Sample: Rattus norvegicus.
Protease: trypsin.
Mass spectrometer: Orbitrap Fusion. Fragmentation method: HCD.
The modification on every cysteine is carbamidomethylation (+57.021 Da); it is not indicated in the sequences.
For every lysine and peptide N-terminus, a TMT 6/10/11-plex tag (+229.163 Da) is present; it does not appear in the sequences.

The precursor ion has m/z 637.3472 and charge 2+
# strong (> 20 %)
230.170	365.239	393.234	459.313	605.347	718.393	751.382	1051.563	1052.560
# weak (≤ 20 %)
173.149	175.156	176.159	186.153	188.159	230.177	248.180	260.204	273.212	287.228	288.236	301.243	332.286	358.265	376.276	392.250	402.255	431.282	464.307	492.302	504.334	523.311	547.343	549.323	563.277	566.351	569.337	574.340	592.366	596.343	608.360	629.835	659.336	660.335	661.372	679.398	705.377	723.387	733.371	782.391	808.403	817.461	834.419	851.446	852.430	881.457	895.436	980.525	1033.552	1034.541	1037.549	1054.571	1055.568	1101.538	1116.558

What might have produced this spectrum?
YVGSDM[Oxidation]K
Estimated probability: 98%

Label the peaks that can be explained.
- 230.170: whole tag
- 358.265: y1-H2O
- 365.239: a1
- 376.276: y1
- 393.234: b1
- 459.313: y2-CH4SO
- 464.307: a2
- 492.302: b2
- 523.311: y2
- 549.323: b3
- 574.340: y3-CH4SO
- 605.347: parent-CH4SO++
- 661.372: y4-CH4SO
- 718.393: y5-CH4SO
- 723.387: a5
- 733.371: b5-H2O
- 751.382: b5
- 782.391: y5
- 817.461: y6-CH4SO
- 834.419: b6-CH4SO
- 881.457: y6